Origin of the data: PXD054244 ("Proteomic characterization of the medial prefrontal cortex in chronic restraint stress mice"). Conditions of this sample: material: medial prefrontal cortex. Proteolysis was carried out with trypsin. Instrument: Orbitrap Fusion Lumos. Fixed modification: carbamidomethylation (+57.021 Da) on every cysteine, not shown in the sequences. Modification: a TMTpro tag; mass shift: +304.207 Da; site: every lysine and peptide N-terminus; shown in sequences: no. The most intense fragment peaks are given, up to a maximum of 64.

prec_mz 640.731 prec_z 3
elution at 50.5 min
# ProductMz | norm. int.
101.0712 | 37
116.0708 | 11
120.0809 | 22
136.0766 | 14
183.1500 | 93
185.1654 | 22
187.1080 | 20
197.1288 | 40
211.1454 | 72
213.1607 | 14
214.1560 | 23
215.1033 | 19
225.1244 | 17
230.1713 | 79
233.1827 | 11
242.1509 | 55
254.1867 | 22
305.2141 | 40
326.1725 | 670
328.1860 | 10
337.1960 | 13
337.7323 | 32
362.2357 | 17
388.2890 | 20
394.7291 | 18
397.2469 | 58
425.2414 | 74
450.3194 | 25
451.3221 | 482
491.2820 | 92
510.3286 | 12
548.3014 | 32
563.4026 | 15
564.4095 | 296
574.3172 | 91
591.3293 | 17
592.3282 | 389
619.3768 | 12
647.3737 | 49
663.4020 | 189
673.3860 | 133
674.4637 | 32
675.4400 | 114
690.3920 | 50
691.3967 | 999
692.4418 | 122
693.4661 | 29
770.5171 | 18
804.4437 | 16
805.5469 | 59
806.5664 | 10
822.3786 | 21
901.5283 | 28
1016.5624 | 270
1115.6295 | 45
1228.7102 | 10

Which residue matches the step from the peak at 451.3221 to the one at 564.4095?
The difference is 113.0874, which corresponds to leucine or isoleucine (L/I), residue mass 113.0841.

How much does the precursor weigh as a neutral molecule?
1919.171 Da, obtained as 3 × (m/z − 1.00728).

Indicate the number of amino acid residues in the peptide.
12 residues in total.

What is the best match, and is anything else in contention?
GETVPLDVLQIK
Assignment confidence: 0.99
Also possible: -

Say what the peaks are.
mz,ion
101.0712,imm. Q
183.1500,internal PL-CO
185.1654,internal VL-CO
187.1080,internal DV-CO
197.1288,internal VP
211.1454,internal PL
213.1607,internal VL
214.1560,internal LQ-CO
215.1033,internal DV
242.1509,internal LQ
305.2141,cleaved tag
326.1725,internal PLD
328.1860,internal LDV
362.2357,b1
425.2414,internal VPLD
451.3221,y1
491.2820,b2
510.3286,y6 2+
564.4095,y2
574.3172,b3-H2O
592.3282,b3
663.4020,a4
673.3860,b4-H2O
675.4400,y3-NH3
691.3967,b4
805.5469,y4
901.5283,b6
1016.5624,b7
1115.6295,b8
1228.7102,b9

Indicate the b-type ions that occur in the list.
b1, b2, b3, b4, b6, b7, b8 and b9.